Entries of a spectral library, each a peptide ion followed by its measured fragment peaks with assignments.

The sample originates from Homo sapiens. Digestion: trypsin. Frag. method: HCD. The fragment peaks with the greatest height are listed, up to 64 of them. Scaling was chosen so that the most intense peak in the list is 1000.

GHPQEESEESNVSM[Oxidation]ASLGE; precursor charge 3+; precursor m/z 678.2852
159.077	121 "int AS"
167.093	68 "a2"
170.045	388
171.113	61 "int LG"
175.120	63
178.061	91
187.071	390 "y2-H2O"
195.088	265 "b2"
199.072	111 "int ES-H2O"
201.124	60 "int SL"
202.082	66 "int SN"
205.057	59
205.082	1000 "y2"
205.105	66
217.082	103 "int ES"
219.079	68 "int M[Oxidation]A"
220.109	63
226.119	139 "int PQ"
228.173	368
235.075	209 "int SM[Oxidation]"
237.136	113
241.083	66
249.160	492
262.139	80
272.172	72
288.101	105 "int SM[Oxidation]A-H2O"
306.112	167 "int SM[Oxidation]A"
313.115	62
318.166	131 "y3"
321.177	90
346.122	62 "int EES"
355.162	71 "int PQE"
375.134	183
393.145	79 "int SM[Oxidation]AS"
482.667	124
484.204	142 "int PQEE"
491.672	133
521.293	72
525.713	67
534.220	59
548.214	134
549.239	107 "b5"
571.226	59
603.736	121 "b11-H2O++"
661.298	65
662.281	115 "b12++"
697.289	60 "b13-NH3++"
700.279	59 "int PQEESE"
747.307	91 "b7-H2O"
765.317	158 "b7"
817.346	58
863.474	72
876.354	62 "b8-H2O"
877.358	74
894.359	245 "b8"
1023.404	272 "b9"
1076.473	72
1077.478	168
1078.492	337
1092.432	64 "b10-H2O"
1110.432	90 "b10"
1207.472	72
1224.483	174 "b11"
1323.555	174 "b12"
P(correct): 99%